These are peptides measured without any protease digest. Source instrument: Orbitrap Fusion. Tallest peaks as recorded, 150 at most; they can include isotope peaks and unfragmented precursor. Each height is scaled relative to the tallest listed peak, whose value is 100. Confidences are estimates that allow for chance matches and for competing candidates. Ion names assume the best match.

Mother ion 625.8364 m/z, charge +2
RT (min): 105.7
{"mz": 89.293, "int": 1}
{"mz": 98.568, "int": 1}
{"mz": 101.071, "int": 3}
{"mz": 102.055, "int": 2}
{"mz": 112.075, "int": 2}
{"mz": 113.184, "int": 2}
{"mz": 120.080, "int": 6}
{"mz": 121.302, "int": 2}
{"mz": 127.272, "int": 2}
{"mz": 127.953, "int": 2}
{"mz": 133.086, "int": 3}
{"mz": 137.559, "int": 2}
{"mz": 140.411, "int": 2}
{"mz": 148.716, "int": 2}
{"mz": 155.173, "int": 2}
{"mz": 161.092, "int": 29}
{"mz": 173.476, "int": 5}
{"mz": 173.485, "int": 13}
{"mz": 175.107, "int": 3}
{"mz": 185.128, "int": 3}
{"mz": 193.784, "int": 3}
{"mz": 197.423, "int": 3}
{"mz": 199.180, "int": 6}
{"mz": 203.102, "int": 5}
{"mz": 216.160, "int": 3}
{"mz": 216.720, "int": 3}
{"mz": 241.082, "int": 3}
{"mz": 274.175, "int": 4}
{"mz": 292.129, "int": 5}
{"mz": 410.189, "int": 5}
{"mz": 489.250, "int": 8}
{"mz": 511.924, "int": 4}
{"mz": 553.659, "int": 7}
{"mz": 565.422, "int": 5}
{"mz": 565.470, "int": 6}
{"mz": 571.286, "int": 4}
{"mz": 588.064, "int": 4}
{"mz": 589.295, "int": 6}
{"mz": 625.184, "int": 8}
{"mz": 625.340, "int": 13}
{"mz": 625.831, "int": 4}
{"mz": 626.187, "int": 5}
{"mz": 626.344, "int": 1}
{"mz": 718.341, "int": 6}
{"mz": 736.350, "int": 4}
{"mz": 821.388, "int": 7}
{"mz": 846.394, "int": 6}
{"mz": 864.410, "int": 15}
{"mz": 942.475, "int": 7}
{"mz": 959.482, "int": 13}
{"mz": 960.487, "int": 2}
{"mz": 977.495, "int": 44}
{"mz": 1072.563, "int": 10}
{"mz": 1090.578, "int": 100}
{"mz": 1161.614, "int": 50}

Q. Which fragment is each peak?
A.
m/z 161.092: y2
m/z 274.175: y3
m/z 203.102: b2
m/z 736.350: b7
m/z 864.410: b8
m/z 977.495: b9
m/z 1090.578: b10
m/z 1161.614: b11
m/z 589.295: b6-H2O
m/z 718.341: b7-H2O
m/z 846.394: b8-H2O
m/z 959.482: b9-H2O
m/z 1072.563: b10-H2O
m/z 175.107: a2
m/z 625.831: prec++
m/z 185.128: internal IA
m/z 292.129: internal FGS
m/z 101.071: imm. Q
m/z 102.055: imm. E
m/z 120.080: imm. F
m/z 960.487: b9-H2O iso1

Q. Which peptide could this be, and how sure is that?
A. TTFGSLEQLIAA [0.99]